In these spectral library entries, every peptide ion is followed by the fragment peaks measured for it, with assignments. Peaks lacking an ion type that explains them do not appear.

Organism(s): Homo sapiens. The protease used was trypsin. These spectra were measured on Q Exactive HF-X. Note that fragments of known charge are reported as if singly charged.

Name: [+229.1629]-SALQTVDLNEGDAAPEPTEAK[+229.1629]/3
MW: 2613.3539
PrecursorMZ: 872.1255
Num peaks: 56
102.0549 2 imm. E
169.0973 3 internal-AP
171.1130 5 internal-PT-CO
181.0973 3 internal-PT-H2O
199.1079 16 internal-PT
201.1235 6 internal-TV
216.0981 3 internal-NE-CO
226.0822 3 internal-NE-H2O
227.1028 15 internal-PE
228.1343 3 internal-LN
229.1186 3 internal-DL
230.1703 19 intact tag
244.0931 12 internal-NE
284.0880 4 internal-EGD-H2O
298.1403 2 internal-APE
302.0983 3 internal-EGD
310.1398 3 internal-EPT-H2O
316.1505 5 internal-TVD
317.2025 3 b(1)
328.1505 3 internal-EPT
343.1615 3 internal-DLN
376.2758 24 y(1)
399.1881 2 internal-PTEA
416.1414 7 internal-NEGD
447.3130 27 y(2)
472.2037 3 internal-DLNE
473.3281 2 a(3)
501.3236 19 b(3)
558.3449 2 y(3)-H2O
576.3557 20 y(3)
601.3871 3 a(4)
629.3826 34 b(4)
677.4036 13 y(4)
702.4368 3 a(5)
712.4204 17 b(5)-H2O
730.4302 34 b(5)
756.4445 5 y(5)-H2O
774.4572 100 y(5)
801.5043 3 a(6)
811.4883 17 b(6)-H2O
829.4988 27 b(6)
885.4880 3 y(6)-H2O
903.4995 5 y(6)
926.5150 10 b(7)-H2O
944.5256 59 b(7)
1000.5522 82 y(7)
1029.6127 2 a(8)
1057.6106 21 b(8)
1071.5894 7 y(8)
1154.6301 2 b(9)-NH3
1171.6530 8 b(9)
1282.6802 3 b(10)-H2O
1300.6945 16 b(10)
1472.7427 5 b(12)
1543.7802 5 b(13)
1614.8142 3 b(14)
Certainty: confident, 99%

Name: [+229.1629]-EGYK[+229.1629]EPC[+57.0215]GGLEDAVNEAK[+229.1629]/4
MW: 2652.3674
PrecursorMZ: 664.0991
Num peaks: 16
102.0548 31 imm. E
136.0756 22 imm. Y
230.1700 100 intact tag
359.2123 24 b(1)
376.2753 81 y(1)
430.2859 21 y(2)-NH3
447.3124 65 y(2)
576.3556 19 y(3)
690.3976 41 y(4)
936.5548 14 b(4)
1065.5969 62 b(5)
1322.6788 25 b(7)
1379.7030 14 b(8)
1436.7236 91 b(9)
1521.8110 16 a(10)
1549.8073 34 b(10)
Certainty: confident, 99%

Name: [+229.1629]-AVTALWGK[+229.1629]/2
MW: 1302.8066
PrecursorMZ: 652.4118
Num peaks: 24
159.0918 11 imm. W
230.1706 100 intact tag
273.2127 15 a(1)
301.2078 39 b(1)
372.2811 9 a(2)
376.2761 28 y(1)
400.2761 21 b(2)
433.2975 27 y(2)
473.3302 4 a(3)
501.3238 19 b(3)
544.3668 4 a(4)
554.3512 4 b(4)-H2O
572.3614 29 b(4)
619.3772 24 y(3)
657.4525 3 a(5)
685.4459 23 b(5)
732.4617 10 y(4)
803.4993 8 y(5)
843.5301 2 a(6)
871.5253 5 b(6)
904.5472 13 y(6)
928.5412 3 b(7)
1003.6174 7 y(7)
1303.8160 94 p
Certainty: confident, 99%

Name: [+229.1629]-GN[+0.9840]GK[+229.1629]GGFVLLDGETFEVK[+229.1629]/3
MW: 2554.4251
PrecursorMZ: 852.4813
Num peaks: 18
120.0808 17 imm. F
230.1702 100 intact tag
376.2757 44 y(1)
402.2185 12 b(2)
475.3438 16 y(2)
604.3875 5 y(3)
751.4551 7 y(4)
1038.5664 13 y(7)
1049.6162 10 a(7)
1077.6108 22 b(7)
1148.6846 12 a(8)
1153.5966 10 y(8)
1176.6786 33 b(8)
1289.7625 31 b(9)
1402.8453 7 b(10)
1517.8730 27 b(11)
1574.8948 5 b(12)
2555.4297 44 p
Certainty: confident, 98%

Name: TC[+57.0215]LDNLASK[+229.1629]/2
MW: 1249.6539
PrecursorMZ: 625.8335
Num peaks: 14
133.0429 6 imm. C(cam)
230.1704 96 intact tag
234.0907 14 a(2)
262.0858 46 b(2)
343.1608 9 internal-LDN
376.2758 52 y(1)
389.1489 12 internal-C[+57.0215]LD
463.3079 63 y(2)
490.1968 9 b(4)
534.3450 100 y(3)
647.4296 21 y(4)
761.4724 16 y(5)
876.4999 19 y(6)
989.5847 10 y(7)
Certainty: confident, 99%